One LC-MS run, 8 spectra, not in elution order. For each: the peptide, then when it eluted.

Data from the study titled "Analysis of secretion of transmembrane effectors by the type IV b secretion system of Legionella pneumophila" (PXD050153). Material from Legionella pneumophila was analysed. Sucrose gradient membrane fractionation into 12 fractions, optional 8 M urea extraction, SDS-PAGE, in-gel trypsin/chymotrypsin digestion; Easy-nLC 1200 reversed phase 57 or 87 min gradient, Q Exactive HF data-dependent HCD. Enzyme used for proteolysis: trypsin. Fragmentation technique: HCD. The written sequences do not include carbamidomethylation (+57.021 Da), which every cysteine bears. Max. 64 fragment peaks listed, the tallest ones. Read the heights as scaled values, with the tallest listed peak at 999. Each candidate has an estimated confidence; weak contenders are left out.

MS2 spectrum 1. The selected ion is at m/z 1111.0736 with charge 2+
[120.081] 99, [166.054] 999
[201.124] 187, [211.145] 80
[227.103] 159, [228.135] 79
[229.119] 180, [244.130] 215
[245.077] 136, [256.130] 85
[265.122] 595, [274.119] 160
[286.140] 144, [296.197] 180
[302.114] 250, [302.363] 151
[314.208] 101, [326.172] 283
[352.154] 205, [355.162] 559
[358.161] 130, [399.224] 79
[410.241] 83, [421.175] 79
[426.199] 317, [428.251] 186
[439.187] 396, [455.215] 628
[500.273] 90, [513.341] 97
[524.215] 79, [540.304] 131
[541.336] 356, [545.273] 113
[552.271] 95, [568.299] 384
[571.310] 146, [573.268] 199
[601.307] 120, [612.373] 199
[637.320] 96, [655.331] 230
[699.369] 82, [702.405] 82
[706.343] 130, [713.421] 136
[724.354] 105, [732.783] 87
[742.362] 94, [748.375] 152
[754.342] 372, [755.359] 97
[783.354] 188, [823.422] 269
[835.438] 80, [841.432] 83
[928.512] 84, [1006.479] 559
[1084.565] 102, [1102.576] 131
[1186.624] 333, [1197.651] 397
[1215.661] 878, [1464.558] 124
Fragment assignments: 166.054 y1 +M(+15.99), 265.122 y2 +V, 352.154 y3 +S, 439.187 y4 +S, 552.271 y5 +I, 1006.479 y9, 244.130 b2 +KD, 428.251 b4 +AI, 541.336 b5 +I, 612.373 b6 +A, 713.421 b7 +T, 928.512 b9 +NT, 1102.576 b11 +SS, 1215.661 b12 +I, 835.438 b16++, 201.124 y2-CH4SO, 421.175 y4-H2O, 227.103 b2-NH3, 410.241 b4-H2O, 1084.565 b11-H2O, 1197.651 b12-H2O, 513.341 a5, 211.145 IP internal, 229.119 LD internal, 245.077 DE internal, 326.172 PLD internal, 358.161 LDE internal, 455.215 PLDE internal, 568.299 PLDEI internal, 655.331 PLDEIS internal
Peptide: KDAIIATNTSSIPLDEISSVM(+15.99)
Estimated confidence: 99%
Recorded at 39.0 min

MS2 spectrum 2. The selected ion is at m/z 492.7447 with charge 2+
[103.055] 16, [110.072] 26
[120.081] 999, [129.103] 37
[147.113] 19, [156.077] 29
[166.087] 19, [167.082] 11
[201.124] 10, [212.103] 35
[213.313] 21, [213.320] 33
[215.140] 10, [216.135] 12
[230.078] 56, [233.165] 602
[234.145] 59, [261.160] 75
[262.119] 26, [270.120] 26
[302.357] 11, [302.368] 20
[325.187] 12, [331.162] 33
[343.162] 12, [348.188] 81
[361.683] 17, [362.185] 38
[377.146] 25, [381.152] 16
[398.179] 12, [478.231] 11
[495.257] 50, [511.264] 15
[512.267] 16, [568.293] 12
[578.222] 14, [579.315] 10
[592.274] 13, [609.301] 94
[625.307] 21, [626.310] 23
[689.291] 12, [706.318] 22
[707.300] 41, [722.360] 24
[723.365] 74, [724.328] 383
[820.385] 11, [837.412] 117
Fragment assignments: 147.113 y1 +K, 234.145 y2 +S, 348.188 y3 +N, 495.257 y4 +F, 609.301 y5 +N, 724.328 y6 +D, 837.412 y7 +L, 261.160 b2 +FL, 129.103 y1-H2O, 216.135 y2-H2O, 331.162 y3-NH3, 478.231 y4-NH3, 592.274 y5-NH3, 706.318 y6-H2O, 707.300 y6-NH3, 820.385 y7-NH3, 233.165 a2, 230.078 DN internal, 262.119 NF internal, 343.162 LDN internal, 377.146 DNF internal, 120.081 F immonium
Peptide: FLDNFNSK
Estimated confidence: 99%
Recorded at 22.8 min

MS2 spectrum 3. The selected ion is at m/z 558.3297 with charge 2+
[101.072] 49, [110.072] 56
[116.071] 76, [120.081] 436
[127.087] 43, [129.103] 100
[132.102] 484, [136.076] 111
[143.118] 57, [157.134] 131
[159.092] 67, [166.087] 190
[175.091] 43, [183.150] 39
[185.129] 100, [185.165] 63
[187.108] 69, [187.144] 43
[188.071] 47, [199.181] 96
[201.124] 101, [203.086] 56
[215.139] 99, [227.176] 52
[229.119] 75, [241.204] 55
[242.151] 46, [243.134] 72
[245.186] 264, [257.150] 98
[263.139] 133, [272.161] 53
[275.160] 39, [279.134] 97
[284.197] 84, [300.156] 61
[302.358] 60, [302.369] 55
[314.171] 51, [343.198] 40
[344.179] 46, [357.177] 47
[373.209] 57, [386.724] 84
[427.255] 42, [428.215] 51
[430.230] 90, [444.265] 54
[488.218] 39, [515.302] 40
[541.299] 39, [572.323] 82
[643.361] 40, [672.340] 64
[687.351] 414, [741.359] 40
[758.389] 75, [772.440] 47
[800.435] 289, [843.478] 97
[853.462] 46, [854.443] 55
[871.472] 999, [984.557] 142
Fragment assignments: 132.102 y1 +L, 245.186 y2 +I, 444.265 b4, 572.323 b5 +Q, 687.351 b6 +D, 344.179 b6++, 800.435 b7 +I, 871.472 b8 +A, 984.557 b9 +I, 227.176 y2-H2O, 853.462 b8-H2O, 854.443 b8-NH3, 772.440 a7, 843.478 a8, 157.134 IA-CO internal, 175.091 AM-CO internal, 185.129 IA internal, 201.124 DI-CO internal, 203.086 AM internal, 229.119 DI internal, 242.151 LQ internal, 300.156 DIA internal, 357.177 LQD internal, 428.215 QDIA internal, 488.218 MLQD internal, 101.072 Q immonium
Peptide: KAMLQDIAIL
Estimated confidence: 99%
Recorded at 41.5 min

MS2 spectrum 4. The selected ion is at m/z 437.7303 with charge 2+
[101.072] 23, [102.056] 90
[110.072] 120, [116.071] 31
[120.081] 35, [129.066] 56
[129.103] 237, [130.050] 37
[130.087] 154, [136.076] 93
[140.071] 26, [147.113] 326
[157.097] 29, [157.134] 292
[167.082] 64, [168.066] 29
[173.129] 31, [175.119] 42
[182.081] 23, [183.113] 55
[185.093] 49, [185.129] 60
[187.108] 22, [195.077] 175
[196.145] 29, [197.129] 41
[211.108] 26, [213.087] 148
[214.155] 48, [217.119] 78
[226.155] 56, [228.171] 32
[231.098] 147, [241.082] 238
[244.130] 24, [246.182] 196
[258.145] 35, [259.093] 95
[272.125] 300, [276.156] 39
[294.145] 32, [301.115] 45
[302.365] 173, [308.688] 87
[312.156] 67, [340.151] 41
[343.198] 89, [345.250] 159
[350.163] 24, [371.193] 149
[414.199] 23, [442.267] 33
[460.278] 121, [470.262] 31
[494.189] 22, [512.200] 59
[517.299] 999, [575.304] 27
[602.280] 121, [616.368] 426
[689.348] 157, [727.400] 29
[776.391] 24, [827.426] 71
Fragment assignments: 147.113 y1 +K, 246.182 y2 +V, 345.250 y3 +V, 460.278 y4 +D, 517.299 y5 +G, 616.368 y6 +V, 308.688 y6++, 259.093 b2 +EE, 129.103 y1-H2O, 130.087 y1-NH3, 228.171 y2-H2O, 442.267 y4-H2O, 727.400 y7-H2O, 241.082 b2-H2O, 340.151 b3-H2O, 512.200 b5-H2O, 102.056 a1, 231.098 a2, 157.097 VG internal, 272.125 VGD internal, 371.193 VGDV internal
Peptide: EEVGDVVK
Estimated confidence: 99%
Recorded at 14.1 min

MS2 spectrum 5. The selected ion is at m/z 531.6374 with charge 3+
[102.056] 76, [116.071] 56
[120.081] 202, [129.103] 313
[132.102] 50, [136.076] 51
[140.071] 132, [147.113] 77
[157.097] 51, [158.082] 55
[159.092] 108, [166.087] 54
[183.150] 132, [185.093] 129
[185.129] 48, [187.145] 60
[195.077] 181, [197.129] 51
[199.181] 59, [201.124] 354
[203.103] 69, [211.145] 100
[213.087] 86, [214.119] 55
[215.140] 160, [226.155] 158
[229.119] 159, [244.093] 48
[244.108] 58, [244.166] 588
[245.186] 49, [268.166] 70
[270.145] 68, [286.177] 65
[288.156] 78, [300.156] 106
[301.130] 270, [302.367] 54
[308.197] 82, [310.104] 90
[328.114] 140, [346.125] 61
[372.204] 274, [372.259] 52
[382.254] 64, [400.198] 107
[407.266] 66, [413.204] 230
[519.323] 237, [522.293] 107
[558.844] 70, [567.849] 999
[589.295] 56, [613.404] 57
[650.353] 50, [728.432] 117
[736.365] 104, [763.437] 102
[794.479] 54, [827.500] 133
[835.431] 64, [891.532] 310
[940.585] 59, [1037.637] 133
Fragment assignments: 147.113 y1 +K, 244.166 y2 +P, 372.259 y3 +K, 613.404 y5 +QL, 728.432 y6 +D, 827.500 y7 +V, 940.585 y8 +L, 1037.637 y9 +P, 519.323 y9++, 567.849 y10++ +P, 346.125 b3 +ETD, 129.103 y1-H2O, 226.155 y2-H2O, 558.844 y10-H2O++, 213.087 b2-H2O, 328.114 b3-H2O, 102.056 a1, 203.103 a2, 308.197 IPP internal, 407.266 PPLV internal, 522.293 PPLVD internal, 650.353 PPLVDQ internal
Peptide: ETDIPPLVDQLKPK
Estimated confidence: 99%
Recorded at 32.9 min

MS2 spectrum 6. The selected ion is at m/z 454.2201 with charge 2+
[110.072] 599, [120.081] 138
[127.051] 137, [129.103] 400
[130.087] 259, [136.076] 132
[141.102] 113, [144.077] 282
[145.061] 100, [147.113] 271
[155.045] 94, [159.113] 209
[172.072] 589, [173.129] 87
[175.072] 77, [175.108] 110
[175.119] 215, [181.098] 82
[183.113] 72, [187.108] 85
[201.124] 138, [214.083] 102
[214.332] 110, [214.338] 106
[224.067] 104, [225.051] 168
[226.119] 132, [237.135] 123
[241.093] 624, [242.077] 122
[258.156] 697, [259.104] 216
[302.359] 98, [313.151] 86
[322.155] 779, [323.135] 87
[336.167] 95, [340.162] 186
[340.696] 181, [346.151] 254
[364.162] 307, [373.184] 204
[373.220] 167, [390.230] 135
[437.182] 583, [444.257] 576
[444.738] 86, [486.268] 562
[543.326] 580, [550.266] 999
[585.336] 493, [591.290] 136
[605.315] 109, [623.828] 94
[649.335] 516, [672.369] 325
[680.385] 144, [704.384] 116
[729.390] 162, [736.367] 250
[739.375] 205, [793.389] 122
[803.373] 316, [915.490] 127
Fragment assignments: 175.119 y1 +R, 322.155 y2 +M(+15.99), 437.182 y3 +D, 550.266 y4 +L, 649.335 y5 +V, 736.367 y6 +S, 793.389 y7 +G, 172.072 b2 +NG, 259.104 b3 +S, 258.156 y2-CH4SO, 373.184 y3-CH4SO, 486.268 y4-CH4SO, 585.336 y5-CH4SO, 672.369 y6-CH4SO, 729.390 y7-CH4SO, 155.045 b2-NH3, 241.093 b3-H2O, 242.077 b3-NH3, 340.162 b4-H2O, 144.077 a2
Peptide: NGSVLDM(+15.99)R
Estimated confidence: 99%
Recorded at 12.9 min

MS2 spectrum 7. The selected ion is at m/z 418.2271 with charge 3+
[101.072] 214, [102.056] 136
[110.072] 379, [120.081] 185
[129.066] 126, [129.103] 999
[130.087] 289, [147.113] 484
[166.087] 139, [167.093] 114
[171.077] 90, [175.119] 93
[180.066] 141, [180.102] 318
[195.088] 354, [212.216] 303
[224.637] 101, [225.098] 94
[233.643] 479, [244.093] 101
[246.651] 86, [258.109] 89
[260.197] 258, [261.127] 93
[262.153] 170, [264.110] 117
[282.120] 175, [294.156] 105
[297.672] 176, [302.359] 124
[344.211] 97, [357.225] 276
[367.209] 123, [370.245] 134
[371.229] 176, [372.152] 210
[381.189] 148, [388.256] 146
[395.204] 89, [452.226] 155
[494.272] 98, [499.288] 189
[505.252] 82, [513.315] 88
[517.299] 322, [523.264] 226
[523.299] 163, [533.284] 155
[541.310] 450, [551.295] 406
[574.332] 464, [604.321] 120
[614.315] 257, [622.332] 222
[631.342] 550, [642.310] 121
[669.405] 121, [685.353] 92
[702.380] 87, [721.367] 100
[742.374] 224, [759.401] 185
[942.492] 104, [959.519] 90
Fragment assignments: 147.113 y1 +K, 260.197 y2 +I, 388.256 y3 +Q, 517.299 y4 +E, 631.342 y5 +N, 702.380 y6 +A, 759.401 y7 +G, 959.519 y9 +SL, 294.156 b3 +VGH, 381.189 b4 +S, 494.272 b5 +L, 551.295 b6 +G, 622.332 b7 +A, 130.087 y1-NH3, 370.245 y3-H2O, 371.229 y3-NH3, 499.288 y4-H2O, 614.315 y5-NH3, 685.353 y6-NH3, 742.374 y7-NH3, 942.492 y9-NH3, 533.284 b6-H2O, 604.321 b7-H2O, 129.103 a2, 523.299 a6, 129.066 GA internal, 167.093 GH-CO internal, 195.088 GH internal, 225.098 HS internal, 244.093 NE internal, 258.109 EQ internal, 264.110 GHS-H2O internal, 282.120 GHS internal, 372.152 NEQ internal, 395.204 GHSL internal, 101.072 Q immonium, 102.056 E immonium, 110.072 H immonium
Peptide: VGHSLGANEQIK
Estimated confidence: 99%
Recorded at 11.5 min

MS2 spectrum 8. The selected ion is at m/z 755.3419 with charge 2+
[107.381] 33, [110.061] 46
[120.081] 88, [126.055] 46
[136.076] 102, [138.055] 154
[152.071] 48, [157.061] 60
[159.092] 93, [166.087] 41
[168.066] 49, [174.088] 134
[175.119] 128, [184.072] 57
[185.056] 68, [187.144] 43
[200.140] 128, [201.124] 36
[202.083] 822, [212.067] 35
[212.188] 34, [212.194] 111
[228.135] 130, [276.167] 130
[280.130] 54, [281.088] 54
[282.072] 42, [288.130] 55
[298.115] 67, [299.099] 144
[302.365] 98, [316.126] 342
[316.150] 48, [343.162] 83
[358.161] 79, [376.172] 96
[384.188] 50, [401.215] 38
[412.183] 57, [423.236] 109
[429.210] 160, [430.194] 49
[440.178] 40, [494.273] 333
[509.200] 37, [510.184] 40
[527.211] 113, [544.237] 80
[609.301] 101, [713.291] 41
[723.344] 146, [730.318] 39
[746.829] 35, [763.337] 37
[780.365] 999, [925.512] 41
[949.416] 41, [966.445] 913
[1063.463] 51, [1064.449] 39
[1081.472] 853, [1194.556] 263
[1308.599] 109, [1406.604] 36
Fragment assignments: 175.119 y1 +R, 276.167 y2 +T, 423.236 y3 +F, 494.273 y4 +A, 609.301 y5 +D, 723.344 y6 +N, 780.365 y7 +G, 966.445 y8 +W, 1081.472 y9 +D, 1194.556 y10 +L, 1308.599 y11 +N, 202.083 b2 +NS, 316.126 b3 +N, 429.210 b4 +L, 544.237 b5 +D, 730.318 b6 +W, 763.337 y7-NH3, 949.416 y8-NH3, 1063.463 y9-H2O, 1064.449 y9-NH3, 184.072 b2-H2O, 185.056 b2-NH3, 298.115 b3-H2O, 299.099 b3-NH3, 412.183 b4-NH3, 527.211 b5-NH3, 713.291 b6-NH3, 174.088 a2, 288.130 a3, 401.215 a4, 746.829 parent-NH3++, 200.140 NL-CO internal, 228.135 NL internal, 343.162 NLD internal, 430.194 SNLD internal, 120.081 F immonium, 159.092 W immonium
Peptide: NSNLDWGNDAFTR
Estimated confidence: 99%
Recorded at 30.4 min